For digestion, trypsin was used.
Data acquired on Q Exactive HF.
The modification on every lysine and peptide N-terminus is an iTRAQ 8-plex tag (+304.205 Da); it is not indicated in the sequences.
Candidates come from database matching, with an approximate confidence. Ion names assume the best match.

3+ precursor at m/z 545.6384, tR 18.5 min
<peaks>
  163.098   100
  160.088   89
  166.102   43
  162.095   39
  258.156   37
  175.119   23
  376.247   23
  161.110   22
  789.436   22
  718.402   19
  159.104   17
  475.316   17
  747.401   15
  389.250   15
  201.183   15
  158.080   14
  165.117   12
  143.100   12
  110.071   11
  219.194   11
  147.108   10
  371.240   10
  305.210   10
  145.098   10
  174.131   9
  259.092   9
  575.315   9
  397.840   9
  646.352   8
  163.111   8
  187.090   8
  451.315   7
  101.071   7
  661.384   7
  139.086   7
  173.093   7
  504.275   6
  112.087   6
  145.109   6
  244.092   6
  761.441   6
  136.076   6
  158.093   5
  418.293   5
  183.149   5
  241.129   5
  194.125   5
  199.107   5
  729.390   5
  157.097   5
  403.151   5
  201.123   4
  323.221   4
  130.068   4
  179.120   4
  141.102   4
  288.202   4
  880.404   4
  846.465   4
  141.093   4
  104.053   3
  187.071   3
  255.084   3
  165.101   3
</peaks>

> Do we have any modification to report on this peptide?
Modifications to report: none.

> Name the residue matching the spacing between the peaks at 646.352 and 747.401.
Here the gap is 101.049, a match for threonine (T) with its residue mass of 101.048.

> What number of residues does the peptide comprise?
Residues: 14.

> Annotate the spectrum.
y1 +R: 175.119
y3 +LT: 389.250
y4 +D: 504.275
y5 +A: 575.315
y6 +A: 646.352
y7 +T: 747.401
y8 +V: 846.465
b1 +A: 376.247
b2 +V: 475.316
b4 +AD: 661.384
b5 +G: 718.402
b6 +A: 789.436
y1-NH3: 158.093
y2-H2O: 258.156
y3-H2O: 371.240
y7-H2O: 729.390
a6: 761.441
internal ADG: 244.092
R-NH3 immonium: 112.087
whole tag: 305.210

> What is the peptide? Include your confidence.
AVADGAVTAADLTR
Match confidence: 99%
Competing matches: none

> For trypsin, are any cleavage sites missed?
No missed sites.

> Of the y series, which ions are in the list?
y1, y3, y4, y5, y6, y7 and y8.